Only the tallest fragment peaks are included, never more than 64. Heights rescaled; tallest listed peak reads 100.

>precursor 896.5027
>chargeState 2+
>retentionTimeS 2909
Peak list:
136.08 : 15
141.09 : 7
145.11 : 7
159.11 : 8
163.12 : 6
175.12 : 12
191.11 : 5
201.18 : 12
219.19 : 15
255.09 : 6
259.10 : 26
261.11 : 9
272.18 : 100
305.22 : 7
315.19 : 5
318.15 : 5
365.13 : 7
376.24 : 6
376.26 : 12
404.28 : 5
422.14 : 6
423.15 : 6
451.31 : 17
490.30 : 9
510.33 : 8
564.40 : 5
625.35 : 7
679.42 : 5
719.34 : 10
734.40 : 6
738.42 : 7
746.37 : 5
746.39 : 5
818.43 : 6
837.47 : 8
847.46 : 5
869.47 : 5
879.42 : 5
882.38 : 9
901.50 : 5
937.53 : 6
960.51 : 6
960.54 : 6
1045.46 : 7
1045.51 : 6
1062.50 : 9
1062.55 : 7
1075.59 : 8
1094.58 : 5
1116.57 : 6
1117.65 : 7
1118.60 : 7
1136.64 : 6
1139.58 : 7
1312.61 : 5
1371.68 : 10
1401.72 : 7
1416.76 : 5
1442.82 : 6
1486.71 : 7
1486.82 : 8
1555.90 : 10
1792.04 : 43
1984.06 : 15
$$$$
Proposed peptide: [iTRAQ8plex]-ANTFVAEVLGVDPR
Estimated probability: 0.99
Mods: an iTRAQ 8-plex tag on the N-terminus; Chemical formula: C73[13C]7H130N21[15N]O24; Theoretical neutral mass: 1790.9834 Da; Matched intensity: 27%; Bond coverage: 7 of 13; Observed mass: 1790.991 Da
Fragment ions: [(175.12, "y1+"), (272.18, "y2+"), (1416.76, "y13+"), (376.26, "b1+"), (490.30, "b2+"), (738.42, "b4+"), (837.47, "b5+"), (1136.64, "b8+"), (937.53, "y9-H2O+"), (305.22, "cleaved tag")]

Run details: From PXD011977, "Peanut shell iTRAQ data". Sample source (organism): Arachis hypogaea. Recorded for this sample: run type: fraction series; material: shell; extract: high-pH reversed-phase peptide fraction; itraq channels: mixed treatment conditions. The sample was digested using trypsin. Acquired on TripleTOF 5600.